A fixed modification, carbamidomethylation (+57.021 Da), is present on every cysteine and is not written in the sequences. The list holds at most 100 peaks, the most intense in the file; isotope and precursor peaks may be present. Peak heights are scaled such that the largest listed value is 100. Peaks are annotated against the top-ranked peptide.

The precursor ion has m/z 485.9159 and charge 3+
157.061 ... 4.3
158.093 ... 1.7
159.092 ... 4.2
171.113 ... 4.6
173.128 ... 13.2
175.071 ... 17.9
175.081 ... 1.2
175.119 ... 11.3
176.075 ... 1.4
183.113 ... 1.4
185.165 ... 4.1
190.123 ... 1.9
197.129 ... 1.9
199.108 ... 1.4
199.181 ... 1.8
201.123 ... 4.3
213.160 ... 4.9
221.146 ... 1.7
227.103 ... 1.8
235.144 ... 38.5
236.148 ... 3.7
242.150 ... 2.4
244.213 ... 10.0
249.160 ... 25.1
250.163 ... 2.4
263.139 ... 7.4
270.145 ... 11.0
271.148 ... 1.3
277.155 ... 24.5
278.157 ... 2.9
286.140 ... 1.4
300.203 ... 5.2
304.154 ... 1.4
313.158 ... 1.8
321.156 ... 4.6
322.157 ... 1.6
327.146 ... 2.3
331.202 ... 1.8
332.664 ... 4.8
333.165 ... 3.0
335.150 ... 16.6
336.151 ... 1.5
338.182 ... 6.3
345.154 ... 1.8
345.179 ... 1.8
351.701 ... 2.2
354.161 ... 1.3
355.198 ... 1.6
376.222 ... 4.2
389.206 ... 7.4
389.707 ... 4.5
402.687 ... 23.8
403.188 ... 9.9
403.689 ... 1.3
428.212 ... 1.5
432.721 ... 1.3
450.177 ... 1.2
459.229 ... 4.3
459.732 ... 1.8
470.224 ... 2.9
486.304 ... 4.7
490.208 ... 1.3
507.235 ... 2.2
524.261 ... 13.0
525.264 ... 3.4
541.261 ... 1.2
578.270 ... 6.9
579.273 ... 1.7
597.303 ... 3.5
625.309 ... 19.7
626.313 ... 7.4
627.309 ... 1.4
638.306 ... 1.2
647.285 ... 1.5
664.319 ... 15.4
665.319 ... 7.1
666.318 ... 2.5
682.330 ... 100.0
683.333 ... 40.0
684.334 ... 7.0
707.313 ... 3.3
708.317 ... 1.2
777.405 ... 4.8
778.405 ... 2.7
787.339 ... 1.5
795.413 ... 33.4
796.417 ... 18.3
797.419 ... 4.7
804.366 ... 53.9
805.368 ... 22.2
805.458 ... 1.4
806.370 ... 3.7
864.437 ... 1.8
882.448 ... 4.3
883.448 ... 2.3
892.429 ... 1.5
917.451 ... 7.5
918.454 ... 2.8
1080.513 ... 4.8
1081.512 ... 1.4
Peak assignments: 804.366 [y6], 235.144 [a2], 402.687 [y6^2+], 805.368 [y6 isotope], 335.150 [y2], 175.119 [y1], 403.188 [y6^2+ isotope], 917.451 [y7], 263.139 [b2], 578.270 [y4], 1080.513 [y8], 459.229 [y7^2+], 376.222 [b3], 236.148 [a2 isotope], 806.370 [y6 2nd isotope], 597.303 [y9^2+], 707.313 [y5], 470.224 [int. PEKD], 918.454 [y7 isotope], 345.154 [y5-H2O^2+], 459.732 [y7^2+ isotope], 579.273 [y4 isotope], 158.093 [y1-NH3], 355.198 [int. PEK], 336.151 [y2 isotope], 787.339 [y6-NH3], 1081.512 [y8 isotope], 354.161 [y5^2+], 403.689 [y6^2+ 2nd isotope], 450.177 [y3], 708.317 [y5 isotope]
Match: YVIYIPEKDCR
ID confidence: 0.99
Close rivals: none
PTMs: only the fixed ones
Theoretical neutral mass: 1454.7228 Da
Matched intensity: 33%
Species: Entamoeba histolytica
Further peaks fit a co-eluting peptide: SSLGTWYR, 2+, precursor 485.24. Ions: 175.071 [b2], 338.182 [y2], 345.179 [b4], 524.261 [y3], 625.309 [y4], 682.330 [y5], 795.413 [y6], 882.448 [y7]

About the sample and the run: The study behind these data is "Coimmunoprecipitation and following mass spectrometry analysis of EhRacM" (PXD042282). The sample was obtained from Entamoeba histolytica HM-1:IMSS. Sample details: strain: HM-1:IMSS; material: trophozoites; genotype: empty vector (pEhEx-HA mock); treatment: DSP crosslinking; medium: BIS medium; extract: anti-HA co-immunoprecipitation eluate. Proteins were digested with trypsin. Spectrometer: Orbitrap Fusion Lumos.